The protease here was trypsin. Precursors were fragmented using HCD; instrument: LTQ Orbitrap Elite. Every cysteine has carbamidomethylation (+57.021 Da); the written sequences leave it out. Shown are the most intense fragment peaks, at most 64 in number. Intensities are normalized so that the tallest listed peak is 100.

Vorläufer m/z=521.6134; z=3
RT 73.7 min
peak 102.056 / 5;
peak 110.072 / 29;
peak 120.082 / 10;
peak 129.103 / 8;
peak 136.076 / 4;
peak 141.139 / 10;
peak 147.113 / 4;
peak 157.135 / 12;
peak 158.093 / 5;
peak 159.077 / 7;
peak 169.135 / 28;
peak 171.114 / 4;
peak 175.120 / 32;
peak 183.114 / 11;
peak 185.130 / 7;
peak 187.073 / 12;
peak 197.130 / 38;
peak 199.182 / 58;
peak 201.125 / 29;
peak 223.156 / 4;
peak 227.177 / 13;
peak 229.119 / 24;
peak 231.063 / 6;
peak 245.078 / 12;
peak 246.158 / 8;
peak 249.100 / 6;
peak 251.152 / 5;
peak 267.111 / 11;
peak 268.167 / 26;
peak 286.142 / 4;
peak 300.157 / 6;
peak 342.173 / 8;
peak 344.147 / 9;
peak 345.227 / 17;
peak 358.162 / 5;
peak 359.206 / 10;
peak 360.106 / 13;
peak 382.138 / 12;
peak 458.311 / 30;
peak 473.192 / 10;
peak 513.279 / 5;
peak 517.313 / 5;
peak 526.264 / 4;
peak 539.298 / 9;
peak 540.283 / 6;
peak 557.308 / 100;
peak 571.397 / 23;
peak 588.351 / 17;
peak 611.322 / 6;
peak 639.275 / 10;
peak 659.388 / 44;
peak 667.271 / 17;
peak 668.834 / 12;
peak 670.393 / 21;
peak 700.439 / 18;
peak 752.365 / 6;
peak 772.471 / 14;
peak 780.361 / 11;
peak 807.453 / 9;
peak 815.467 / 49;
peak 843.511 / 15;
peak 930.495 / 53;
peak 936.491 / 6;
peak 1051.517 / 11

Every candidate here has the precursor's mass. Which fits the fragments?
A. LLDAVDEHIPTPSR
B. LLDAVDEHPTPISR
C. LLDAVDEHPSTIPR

Answer: A
How many b and y ions match? 11 for A, 9 for B and 9 for C.

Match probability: 0.99
Annotation: 175.120 (y1) | 359.206 (y3) | 557.308 (y5) | 670.393 (y6) | 807.453 (y7) | 936.491 (y8) | 1051.517 (y9) | 526.264 (y9^2) | 611.322 (y11^2) | 668.834 (y12^2) | 227.177 (b2) | 158.093 (y1-NH3) | 539.298 (y5-H2O) | 540.283 (y5-NH3) | 199.182 (a2) | 286.142 (int DAV) | 300.157 (int LDA) | 382.138 (int DEH) | 102.056 (imm. E) | 110.072 (imm. H)
Likely co-fragmented peptide: IDDELLVAR, charge 2, m/z 522.29; its peaks: 229.119 (b2) | 246.158 (y2) | 344.147 (b3) | 345.227 (y3) | 458.311 (y4) | 473.192 (b4) | 571.397 (y5) | 700.439 (y6) | 815.467 (y7) | 930.495 (y8)